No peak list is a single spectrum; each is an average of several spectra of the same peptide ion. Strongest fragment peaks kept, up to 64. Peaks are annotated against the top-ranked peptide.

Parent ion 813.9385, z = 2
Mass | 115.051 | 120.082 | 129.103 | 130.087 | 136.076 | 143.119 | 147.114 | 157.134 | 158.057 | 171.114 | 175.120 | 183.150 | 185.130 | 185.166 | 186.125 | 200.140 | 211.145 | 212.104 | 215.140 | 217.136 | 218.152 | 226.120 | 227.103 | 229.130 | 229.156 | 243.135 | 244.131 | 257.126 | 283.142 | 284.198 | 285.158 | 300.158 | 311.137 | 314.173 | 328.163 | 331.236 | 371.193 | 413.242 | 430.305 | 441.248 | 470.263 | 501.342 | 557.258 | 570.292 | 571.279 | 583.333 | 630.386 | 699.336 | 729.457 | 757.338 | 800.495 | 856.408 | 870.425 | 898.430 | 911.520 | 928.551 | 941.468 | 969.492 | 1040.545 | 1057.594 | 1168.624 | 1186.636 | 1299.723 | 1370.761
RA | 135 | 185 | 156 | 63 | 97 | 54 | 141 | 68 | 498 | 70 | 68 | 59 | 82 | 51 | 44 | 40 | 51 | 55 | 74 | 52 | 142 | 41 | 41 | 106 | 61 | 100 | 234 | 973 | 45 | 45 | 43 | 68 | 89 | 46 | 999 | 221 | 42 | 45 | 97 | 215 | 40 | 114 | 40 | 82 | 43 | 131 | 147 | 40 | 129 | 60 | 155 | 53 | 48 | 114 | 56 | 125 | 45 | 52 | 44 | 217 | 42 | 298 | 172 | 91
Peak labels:
328.16 b3
257.13 b2
158.06 b1
1186.64 y11
331.24 y3
1057.59 y10
441.25 b4
1299.72 y12
129.10 y1-H2O
800.50 y8
630.39 y6
218.15 y2
147.11 y1
729.46 y7
928.55 y9
501.34 y5
898.43 b8
229.13 a2
243.14 int LE
430.31 y4
1370.76 y13
311.14 b3-NH3
570.29 b5
185.13 int AL
215.14 int LE-CO
171.11 int VA
300.16 int AVE
157.13 int AL-CO
130.09 y1-NH3
911.52 y9-NH3
143.12 int VA-CO
870.43 a8
314.17 int ALE
284.20 int VAL
413.24 int VALE
1168.62 y11-H2O
371.19 int AVEA
200.14 y2-H2O
699.34 b6
Plausible peptides: {"[Carbamyl]-NVALEEQAVEAVLAK": "secure"}
Molecular formula: C70H119N19O25; Calculated mass: 1625.8625 Da; Share of listed intensity explained: 78%; Bonds covered: 14 of 14; From protein: Trigger factor (tig, P0A850); Residues: 400-414; Taxon: Escherichia coli; Order not fixed by the main ion series: none

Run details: This one is from Escherichia coli. Fragmentation | HCD.